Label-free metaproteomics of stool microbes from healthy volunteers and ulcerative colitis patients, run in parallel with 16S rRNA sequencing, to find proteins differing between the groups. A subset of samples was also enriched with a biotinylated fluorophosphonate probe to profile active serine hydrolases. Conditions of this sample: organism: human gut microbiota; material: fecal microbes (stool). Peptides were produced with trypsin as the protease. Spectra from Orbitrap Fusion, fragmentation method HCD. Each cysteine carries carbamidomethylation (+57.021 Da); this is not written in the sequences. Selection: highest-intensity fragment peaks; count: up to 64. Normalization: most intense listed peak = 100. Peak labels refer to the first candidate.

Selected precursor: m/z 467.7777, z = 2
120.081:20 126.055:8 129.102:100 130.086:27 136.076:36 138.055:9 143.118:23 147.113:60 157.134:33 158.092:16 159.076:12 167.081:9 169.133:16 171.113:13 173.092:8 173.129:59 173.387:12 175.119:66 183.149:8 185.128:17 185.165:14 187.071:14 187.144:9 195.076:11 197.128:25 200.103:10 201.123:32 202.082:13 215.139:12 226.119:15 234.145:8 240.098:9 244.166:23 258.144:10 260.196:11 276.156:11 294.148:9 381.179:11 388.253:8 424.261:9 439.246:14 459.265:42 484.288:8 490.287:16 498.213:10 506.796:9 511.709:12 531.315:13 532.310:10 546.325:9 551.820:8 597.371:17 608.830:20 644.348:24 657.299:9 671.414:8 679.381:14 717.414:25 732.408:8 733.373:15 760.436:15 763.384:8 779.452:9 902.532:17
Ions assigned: 175.119 -> y1, 679.381 -> y5, 484.288 -> b4, 597.371 -> b5, 760.436 -> b6, 158.092 -> y1-NH3, 459.265 -> parent-NH3²⁺, 136.076 -> imm. Y
Candidate: RVEVLYR 0.65
Precursor neutral mass: 933.541 Da